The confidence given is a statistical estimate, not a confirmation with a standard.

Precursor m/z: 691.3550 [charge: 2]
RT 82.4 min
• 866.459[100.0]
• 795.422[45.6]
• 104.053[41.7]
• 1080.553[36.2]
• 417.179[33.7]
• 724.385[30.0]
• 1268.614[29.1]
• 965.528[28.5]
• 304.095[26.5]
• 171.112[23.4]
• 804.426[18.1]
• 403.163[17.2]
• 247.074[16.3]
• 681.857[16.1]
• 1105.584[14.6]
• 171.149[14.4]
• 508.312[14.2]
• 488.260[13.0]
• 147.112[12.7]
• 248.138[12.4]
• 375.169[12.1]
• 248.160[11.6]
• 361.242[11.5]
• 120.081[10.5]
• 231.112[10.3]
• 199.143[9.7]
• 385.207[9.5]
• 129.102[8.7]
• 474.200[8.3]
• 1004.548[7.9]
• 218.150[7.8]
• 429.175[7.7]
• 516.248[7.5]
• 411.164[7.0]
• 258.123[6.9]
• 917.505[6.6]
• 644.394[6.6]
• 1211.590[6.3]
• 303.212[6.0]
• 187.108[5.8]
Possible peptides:
* IGMDVAASEFLTK: confident
Modifications: none; Formula: C61H100N14O20S; Error: -0.3 ppm; Explained intensity: 72%; Source protein: phosphopyruvate hydratase (AXG93_2839s1230, A0A176VEL9); Organism: Marchantia polymorpha
Fragment assignments:
• 866.459[100.0] (y8+)
• 795.422[45.6] (y7+)
• 104.053[41.7] (immonium M)
• 1080.553[36.2] (y10+)
• 417.179[33.7] (b4+)
• 724.385[30.0] (y6+)
• 1268.614[29.1] (y12+)
• 965.528[28.5] (y9+)
• 304.095[26.5] (int GMD)
• 171.112[23.4] (b2+)
• 804.426[18.1] (none)
• 403.163[17.2] (int GMDV)
• 247.074[16.3] (int MD)
• 681.857[16.1] (none)
• 1105.584[14.6] (none)
• 171.149[14.4] (none)
• 508.312[14.2] (y4+)
• 488.260[13.0] (none)
• 147.112[12.7] (y1+)
• 248.138[12.4] (none)
• 375.169[12.1] (none)
• 248.160[11.6] (y2+)
• 361.242[11.5] (y3+)
• 120.081[10.5] (immonium F)
• 231.112[10.3] (none)
• 199.143[9.7] (none)
• 385.207[9.5] (none)
• 129.102[8.7] (y1-H2O+)
• 474.200[8.3] (none)
• 1004.548[7.9] (none)
• 218.150[7.8] (none)
• 429.175[7.7] (none)
• 516.248[7.5] (b5+)
• 411.164[7.0] (none)
• 258.123[6.9] (none)
• 917.505[6.6] (none)
• 644.394[6.6] (none)
• 1211.590[6.3] (y11+)
• 303.212[6.0] (none)
• 187.108[5.8] (none)

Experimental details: Species of origin: Marchantia polymorpha. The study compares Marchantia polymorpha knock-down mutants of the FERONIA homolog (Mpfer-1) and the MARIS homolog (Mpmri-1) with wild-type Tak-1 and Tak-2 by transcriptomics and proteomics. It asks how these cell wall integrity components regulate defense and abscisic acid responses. Sample details: run type: fraction series; material: thallus with rhizoids; pooled conditions: Tak-1, Tak-2, Mpfer-1, Mpmri-1; extract: strong cation exchange fractionation; fraction: SCX fraction 8. Proteolysis was carried out with trypsin. Mass spectrometer: Q Exactive Plus. Fragmentation method: HCD.